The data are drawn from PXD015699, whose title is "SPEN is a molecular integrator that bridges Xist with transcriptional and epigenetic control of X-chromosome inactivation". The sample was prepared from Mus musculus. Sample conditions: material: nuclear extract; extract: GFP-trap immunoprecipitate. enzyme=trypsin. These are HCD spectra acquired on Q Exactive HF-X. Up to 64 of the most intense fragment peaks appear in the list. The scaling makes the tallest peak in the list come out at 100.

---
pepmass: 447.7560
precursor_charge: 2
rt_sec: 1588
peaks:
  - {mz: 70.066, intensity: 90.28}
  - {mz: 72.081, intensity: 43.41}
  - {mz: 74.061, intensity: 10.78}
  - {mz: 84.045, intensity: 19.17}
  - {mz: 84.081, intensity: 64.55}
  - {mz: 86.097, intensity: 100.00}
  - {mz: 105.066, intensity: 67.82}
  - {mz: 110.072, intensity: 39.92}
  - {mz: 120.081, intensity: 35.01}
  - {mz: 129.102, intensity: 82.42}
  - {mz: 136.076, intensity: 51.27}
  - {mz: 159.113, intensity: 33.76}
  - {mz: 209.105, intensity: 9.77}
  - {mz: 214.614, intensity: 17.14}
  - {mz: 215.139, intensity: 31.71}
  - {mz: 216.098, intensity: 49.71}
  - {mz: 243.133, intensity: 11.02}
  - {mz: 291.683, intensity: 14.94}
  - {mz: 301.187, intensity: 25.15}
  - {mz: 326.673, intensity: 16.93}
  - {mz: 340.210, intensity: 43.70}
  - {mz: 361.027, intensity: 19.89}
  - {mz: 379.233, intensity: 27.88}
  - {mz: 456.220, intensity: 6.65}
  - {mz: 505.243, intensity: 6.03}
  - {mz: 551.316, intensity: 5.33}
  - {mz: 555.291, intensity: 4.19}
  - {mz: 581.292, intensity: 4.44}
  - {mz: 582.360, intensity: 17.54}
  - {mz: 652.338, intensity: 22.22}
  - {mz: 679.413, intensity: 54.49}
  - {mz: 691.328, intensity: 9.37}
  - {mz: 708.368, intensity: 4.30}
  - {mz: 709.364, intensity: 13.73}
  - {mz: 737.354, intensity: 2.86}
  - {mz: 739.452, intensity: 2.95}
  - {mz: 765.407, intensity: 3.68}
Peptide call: SQPPLAPGK (90%)
Mass error: +0.4 ppm
Peak annotations:
- 301.187: y3
- 582.360: y6
- 291.683: y6 2+
- 679.413: y7
- 340.210: y7 2+
- 216.098: b2
- 129.102: y1-H2O
- 379.233: int(PPLA)
- 70.066: imm. P
- 84.045: imm. Q-NH3
- 84.081: imm. K-NH3
- 86.097: imm. L/I